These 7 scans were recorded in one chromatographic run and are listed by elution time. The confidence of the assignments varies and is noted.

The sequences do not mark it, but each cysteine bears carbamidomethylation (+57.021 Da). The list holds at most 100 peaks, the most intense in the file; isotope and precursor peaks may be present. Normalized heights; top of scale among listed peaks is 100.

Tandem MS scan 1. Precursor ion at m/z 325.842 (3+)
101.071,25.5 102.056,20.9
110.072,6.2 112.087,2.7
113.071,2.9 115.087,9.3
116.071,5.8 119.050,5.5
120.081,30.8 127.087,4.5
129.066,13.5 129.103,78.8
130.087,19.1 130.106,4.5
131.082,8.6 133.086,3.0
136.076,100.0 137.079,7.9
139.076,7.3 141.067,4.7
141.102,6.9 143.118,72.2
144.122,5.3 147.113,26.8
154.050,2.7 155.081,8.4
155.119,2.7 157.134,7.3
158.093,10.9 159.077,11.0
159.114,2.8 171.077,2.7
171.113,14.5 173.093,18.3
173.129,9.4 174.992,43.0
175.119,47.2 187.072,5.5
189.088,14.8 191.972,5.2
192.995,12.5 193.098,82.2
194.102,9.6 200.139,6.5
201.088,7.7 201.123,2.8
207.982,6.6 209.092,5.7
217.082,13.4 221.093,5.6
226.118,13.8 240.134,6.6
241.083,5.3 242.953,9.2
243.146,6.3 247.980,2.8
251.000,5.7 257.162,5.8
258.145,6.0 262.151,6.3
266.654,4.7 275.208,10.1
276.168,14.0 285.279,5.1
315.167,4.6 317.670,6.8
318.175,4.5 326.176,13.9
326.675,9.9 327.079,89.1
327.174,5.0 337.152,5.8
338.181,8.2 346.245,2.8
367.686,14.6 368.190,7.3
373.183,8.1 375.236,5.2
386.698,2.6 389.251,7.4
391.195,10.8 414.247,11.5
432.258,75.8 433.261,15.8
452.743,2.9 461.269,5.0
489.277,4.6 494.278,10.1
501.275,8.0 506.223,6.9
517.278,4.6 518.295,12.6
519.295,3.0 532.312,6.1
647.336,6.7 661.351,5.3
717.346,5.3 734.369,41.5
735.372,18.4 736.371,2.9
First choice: AGLSEENKK
Chance of being right: 99%
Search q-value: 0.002
Source protein: SAP domain-containing protein (D9Q98_005009, A0A9D4TPL9)
Peaks accounted for: [(101.071, "a2"), (102.056, "immonium E"), (129.066, "b2"), (129.103, "y1-H2O"), (130.087, "y1-NH3"), (130.106, "y1-H2O iso1"), (147.113, "y1"), (275.208, "y2"), (315.167, "y5-H2O++"), (367.686, "y6++"), (368.190, "y6++ iso1"), (389.251, "y3"), (452.743, "y8++"), (518.295, "y4"), (519.295, "y4 iso1"), (647.336, "y5"), (717.346, "y6-NH3"), (734.369, "y6"), (735.372, "y6 iso1"), (736.371, "y6 iso2")]

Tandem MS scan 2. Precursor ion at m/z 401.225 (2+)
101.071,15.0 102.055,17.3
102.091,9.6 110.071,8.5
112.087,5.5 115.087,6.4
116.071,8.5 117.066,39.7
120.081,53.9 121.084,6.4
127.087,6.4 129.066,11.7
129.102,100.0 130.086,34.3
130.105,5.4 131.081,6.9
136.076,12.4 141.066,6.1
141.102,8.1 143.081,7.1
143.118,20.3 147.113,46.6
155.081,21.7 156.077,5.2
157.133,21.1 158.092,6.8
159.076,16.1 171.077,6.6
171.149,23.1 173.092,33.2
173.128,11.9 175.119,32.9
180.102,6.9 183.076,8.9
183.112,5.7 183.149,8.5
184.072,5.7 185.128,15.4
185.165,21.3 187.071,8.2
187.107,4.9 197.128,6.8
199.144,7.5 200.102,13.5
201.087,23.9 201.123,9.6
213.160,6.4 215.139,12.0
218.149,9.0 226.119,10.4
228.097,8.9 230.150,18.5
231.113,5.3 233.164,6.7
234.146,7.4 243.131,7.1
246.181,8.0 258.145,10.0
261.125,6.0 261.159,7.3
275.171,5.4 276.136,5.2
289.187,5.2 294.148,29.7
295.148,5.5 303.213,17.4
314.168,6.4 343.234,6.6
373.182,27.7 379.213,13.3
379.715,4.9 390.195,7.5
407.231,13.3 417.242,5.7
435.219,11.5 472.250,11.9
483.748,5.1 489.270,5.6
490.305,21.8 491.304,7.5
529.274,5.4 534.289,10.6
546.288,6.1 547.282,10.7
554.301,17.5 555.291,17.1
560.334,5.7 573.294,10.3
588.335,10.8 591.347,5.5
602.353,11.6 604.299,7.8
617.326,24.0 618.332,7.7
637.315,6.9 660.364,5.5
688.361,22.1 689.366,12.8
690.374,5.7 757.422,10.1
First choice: LAEAQAAK
Chance of being right: 95%
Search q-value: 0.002
Source protein: Protein kinase domain-containing protein (D9Q98_003383, A0A9D4TSP3)
Peaks accounted for: [(101.071, "immonium Q"), (102.055, "immonium E"), (129.102, "y1-H2O"), (130.086, "y1-NH3"), (130.105, "y1-H2O iso1"), (147.113, "y1"), (157.133, "a2"), (185.128, "b2"), (201.123, "y2-NH3"), (218.149, "y2"), (289.187, "y3"), (314.168, "b3"), (417.242, "y4"), (617.326, "y6"), (618.332, "y6 iso1"), (688.361, "y7"), (689.366, "y7 iso1"), (690.374, "y7 iso2")]

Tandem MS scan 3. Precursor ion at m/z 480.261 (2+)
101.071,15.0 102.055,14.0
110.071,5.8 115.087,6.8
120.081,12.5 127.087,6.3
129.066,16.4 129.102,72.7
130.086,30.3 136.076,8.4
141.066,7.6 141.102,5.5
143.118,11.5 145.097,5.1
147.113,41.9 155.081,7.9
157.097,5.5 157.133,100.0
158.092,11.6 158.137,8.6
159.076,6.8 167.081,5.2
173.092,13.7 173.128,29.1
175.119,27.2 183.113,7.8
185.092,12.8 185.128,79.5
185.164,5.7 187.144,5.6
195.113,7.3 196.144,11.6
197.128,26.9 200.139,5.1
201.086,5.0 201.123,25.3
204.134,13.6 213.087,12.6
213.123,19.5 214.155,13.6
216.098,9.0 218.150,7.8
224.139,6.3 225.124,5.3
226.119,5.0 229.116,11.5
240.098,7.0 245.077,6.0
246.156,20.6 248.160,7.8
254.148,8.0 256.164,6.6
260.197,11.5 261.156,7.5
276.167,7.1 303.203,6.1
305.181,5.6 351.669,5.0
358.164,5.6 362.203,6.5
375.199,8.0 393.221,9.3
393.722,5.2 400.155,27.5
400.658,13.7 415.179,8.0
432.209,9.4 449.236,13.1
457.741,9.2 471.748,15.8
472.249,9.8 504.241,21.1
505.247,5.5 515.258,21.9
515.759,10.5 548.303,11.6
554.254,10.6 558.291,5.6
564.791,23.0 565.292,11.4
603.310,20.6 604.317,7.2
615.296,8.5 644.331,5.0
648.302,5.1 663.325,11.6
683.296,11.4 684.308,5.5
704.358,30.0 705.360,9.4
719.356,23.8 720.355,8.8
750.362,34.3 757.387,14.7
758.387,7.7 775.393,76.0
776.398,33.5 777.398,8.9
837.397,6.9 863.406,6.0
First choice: AIATVEEAR
Chance of being right: 99%
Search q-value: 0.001
Source protein: Rhodanese domain-containing protein (D9Q98_007337, A0A9D4TL18)
Peaks accounted for: [(102.055, "immonium E"), (157.133, "a2"), (158.092, "y1-NH3"), (158.137, "a2 iso1"), (175.119, "y1"), (185.128, "b2"), (246.156, "y2"), (256.164, "b3"), (375.199, "y3"), (471.748, "precursor-NH3++"), (472.249, "precursor-NH3++ iso1"), (504.241, "y4"), (505.247, "y4 iso1"), (603.310, "y5"), (604.317, "y5 iso1"), (704.358, "y6"), (705.360, "y6 iso1"), (757.387, "y7-H2O"), (758.387, "y7-H2O iso1"), (775.393, "y7"), (776.398, "y7 iso1"), (777.398, "y7 iso2")]

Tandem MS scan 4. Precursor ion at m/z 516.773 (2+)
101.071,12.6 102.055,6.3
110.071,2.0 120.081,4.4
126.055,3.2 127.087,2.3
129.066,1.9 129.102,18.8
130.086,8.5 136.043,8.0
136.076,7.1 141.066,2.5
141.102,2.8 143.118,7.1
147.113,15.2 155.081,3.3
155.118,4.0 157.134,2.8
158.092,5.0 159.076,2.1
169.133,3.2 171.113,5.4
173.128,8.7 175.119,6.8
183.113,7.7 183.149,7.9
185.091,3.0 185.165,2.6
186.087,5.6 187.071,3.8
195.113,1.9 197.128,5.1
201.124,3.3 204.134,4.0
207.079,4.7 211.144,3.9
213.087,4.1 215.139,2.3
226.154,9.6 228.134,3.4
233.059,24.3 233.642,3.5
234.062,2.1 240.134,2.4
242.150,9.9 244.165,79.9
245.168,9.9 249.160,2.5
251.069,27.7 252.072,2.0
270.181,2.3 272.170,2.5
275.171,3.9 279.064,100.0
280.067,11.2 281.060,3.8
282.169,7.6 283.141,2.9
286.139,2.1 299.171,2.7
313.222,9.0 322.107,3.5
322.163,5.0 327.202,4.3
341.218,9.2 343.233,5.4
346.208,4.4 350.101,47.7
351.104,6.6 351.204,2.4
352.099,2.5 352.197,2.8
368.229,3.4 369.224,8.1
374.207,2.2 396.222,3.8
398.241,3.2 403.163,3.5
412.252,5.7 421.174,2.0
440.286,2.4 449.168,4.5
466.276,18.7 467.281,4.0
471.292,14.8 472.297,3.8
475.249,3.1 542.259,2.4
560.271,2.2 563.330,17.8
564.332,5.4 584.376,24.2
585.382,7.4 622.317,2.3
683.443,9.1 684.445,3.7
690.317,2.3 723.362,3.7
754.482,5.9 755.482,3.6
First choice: not identified

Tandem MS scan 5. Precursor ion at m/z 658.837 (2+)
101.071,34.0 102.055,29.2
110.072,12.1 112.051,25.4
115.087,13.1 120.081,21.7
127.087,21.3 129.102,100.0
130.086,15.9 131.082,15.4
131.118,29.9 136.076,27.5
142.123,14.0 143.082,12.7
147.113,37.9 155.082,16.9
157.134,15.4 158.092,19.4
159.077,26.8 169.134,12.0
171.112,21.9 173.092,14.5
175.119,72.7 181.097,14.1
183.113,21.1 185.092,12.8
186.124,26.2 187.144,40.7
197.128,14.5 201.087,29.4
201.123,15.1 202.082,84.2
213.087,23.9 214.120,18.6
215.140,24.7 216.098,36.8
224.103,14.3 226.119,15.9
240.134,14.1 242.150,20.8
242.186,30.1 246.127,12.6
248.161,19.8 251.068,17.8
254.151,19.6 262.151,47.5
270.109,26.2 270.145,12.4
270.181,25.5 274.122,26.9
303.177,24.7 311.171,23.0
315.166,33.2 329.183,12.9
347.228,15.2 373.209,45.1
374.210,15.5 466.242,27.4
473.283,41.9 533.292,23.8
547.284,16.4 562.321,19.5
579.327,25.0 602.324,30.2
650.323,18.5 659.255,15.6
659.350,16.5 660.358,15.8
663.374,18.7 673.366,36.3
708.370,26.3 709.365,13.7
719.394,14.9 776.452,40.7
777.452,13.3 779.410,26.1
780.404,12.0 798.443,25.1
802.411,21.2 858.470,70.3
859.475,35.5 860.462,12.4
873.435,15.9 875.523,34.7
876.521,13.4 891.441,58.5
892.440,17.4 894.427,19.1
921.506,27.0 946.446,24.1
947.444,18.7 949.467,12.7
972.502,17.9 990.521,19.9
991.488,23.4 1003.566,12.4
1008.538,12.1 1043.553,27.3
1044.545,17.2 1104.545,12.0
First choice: LCANPTLLGDSR
Chance of being right: 80%
Peaks accounted for: [(158.092, "y1-NH3"), (175.119, "y1"), (246.127, "a2"), (262.151, "y2"), (274.122, "b2"), (547.284, "y5"), (650.323, "precursor-NH3++"), (858.470, "y8"), (859.475, "y8 iso1"), (1043.553, "y10")]

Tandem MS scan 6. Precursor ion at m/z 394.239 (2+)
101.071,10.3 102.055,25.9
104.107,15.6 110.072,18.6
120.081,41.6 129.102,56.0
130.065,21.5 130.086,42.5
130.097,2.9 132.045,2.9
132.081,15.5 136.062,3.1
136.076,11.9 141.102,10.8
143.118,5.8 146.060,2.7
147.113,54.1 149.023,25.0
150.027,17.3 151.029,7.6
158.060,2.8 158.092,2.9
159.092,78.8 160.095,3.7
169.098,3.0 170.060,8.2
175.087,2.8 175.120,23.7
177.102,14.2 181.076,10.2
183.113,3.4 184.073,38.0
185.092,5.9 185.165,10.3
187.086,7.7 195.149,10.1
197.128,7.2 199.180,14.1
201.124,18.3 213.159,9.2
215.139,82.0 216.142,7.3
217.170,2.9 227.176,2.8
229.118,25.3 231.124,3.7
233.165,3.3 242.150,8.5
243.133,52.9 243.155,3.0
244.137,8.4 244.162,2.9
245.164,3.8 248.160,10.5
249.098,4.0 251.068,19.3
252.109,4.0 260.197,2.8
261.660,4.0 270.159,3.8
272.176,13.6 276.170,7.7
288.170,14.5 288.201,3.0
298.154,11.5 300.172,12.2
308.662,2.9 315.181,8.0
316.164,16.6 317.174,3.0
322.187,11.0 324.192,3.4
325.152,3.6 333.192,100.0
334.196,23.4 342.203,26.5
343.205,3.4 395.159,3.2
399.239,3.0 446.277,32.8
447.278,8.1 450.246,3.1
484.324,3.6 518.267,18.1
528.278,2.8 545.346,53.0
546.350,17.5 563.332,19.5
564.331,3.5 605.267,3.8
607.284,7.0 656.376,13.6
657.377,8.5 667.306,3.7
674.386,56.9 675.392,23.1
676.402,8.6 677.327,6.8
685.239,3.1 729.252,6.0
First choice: LEVIASR
Chance of being right: 70%
Peaks accounted for: [(102.055, "immonium E"), (158.092, "y1-NH3"), (175.120, "y1"), (215.139, "a2"), (216.142, "a2 iso1"), (243.133, "b2"), (244.137, "b2 iso1"), (315.181, "y3-H2O"), (316.164, "y3-NH3"), (324.192, "b3-H2O"), (333.192, "y3"), (334.196, "y3 iso1"), (342.203, "b3"), (343.205, "b3 iso1"), (446.277, "y4"), (447.278, "y4 iso1"), (545.346, "y5"), (546.350, "y5 iso1"), (656.376, "y6-H2O"), (657.377, "y6-H2O iso1"), (674.386, "y6"), (675.392, "y6 iso1"), (676.402, "y6 iso2")]

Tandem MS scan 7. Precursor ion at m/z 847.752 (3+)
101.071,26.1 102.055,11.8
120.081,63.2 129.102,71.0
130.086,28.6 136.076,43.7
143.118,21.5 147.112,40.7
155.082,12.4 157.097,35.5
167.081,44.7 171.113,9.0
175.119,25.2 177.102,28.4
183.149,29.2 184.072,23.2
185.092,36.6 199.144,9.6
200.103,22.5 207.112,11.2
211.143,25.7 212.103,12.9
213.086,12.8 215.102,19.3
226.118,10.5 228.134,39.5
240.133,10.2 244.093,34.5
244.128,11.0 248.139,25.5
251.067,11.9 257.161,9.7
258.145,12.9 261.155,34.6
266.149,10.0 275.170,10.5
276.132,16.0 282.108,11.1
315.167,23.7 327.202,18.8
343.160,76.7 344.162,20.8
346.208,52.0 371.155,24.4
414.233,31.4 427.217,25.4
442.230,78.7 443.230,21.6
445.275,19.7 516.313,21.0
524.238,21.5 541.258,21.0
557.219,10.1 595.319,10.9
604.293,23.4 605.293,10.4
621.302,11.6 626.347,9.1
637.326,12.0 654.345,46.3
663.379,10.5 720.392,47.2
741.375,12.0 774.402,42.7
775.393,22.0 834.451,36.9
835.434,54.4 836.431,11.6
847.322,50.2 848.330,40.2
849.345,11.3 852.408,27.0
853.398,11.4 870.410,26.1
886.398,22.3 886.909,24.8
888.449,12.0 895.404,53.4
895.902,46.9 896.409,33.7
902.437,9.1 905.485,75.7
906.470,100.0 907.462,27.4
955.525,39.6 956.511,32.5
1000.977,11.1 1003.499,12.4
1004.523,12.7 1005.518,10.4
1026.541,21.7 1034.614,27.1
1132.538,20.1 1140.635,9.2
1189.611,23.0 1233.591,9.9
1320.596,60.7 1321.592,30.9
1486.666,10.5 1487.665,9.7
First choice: no reliable match

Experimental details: The material is from Chlorella vulgaris. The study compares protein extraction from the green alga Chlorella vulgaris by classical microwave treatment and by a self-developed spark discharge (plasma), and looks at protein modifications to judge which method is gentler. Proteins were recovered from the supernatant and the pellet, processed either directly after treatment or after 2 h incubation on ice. Experimental condition: material: whole cells; treatment: spark discharge; extract: pellet; time: directly processed. Cleavage enzyme: trypsin. Instrument = Q Exactive; fragmentation = HCD.